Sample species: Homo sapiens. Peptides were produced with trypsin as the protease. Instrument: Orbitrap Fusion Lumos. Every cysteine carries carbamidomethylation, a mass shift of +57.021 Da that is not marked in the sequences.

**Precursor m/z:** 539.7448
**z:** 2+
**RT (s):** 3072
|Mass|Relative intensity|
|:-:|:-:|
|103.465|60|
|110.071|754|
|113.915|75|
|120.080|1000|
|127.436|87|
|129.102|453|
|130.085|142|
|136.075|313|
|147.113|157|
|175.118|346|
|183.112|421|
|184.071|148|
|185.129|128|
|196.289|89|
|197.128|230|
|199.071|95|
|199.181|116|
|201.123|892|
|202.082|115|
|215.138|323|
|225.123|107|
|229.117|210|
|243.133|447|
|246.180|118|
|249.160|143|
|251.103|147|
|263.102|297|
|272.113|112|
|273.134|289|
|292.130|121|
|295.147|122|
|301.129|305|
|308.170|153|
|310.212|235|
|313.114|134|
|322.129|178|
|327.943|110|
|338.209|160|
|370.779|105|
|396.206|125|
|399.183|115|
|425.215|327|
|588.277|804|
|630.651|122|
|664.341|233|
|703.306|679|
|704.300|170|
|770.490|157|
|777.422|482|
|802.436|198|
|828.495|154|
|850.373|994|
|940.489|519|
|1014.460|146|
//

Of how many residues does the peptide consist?
Residues: 8.

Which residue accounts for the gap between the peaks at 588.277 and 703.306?
The gap equals 115.029 and corresponds to aspartate (D), which has a residue mass of 115.027.

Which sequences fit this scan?
EVFDYSYR 99%

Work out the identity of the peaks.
[(120.080, "immonium F"), (850.373, "y6"), (201.123, "a2"), (588.277, "y4"), (703.306, "y5"), (175.118, "y1"), (425.215, "y3"), (136.075, "immonium Y"), (229.117, "b2")]

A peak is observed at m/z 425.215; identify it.
You are looking at y3 at m/z 425.215, which corresponds to the last 3 residues (SYR), charge 1+.

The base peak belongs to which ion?
m/z 120.080, ion immonium F, the immonium ion of phenylalanine.